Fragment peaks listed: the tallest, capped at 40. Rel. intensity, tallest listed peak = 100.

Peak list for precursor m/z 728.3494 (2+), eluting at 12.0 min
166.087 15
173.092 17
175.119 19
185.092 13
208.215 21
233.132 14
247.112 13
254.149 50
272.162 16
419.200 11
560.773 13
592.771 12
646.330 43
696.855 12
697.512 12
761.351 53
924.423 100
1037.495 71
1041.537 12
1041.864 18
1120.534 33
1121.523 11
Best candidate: ATVM[Oxidation]LYDDGNK[Carbamidomethyl]R (low, 45%) / ATVM[Oxidation]LYDD[Carbamidomethyl]GNKR (very low, 30%)
Precursor neutral mass: 1454.684 Da
Marked peaks under the best match:
- 175.119: y(1)
- 646.330: y(5)
- 761.351: y(6)
- 924.423: y(7)
- 1037.495: y(8)
- 592.771: y(9) 2+
- 173.092: b(2)
- 272.162: b(3)
- 419.200: b(4)
- 1120.534: y(9)-CH4SO
- 560.773: y(9)-CH4SO 2+
- 254.149: b(3)-H2O
- 247.112: int(VM[Oxidation])

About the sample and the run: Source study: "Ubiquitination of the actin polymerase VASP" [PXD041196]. The sample originates from Homo sapiens. Digested with trypsin. The fragmentation method was HCD, and the measurements were made on Q Exactive HF.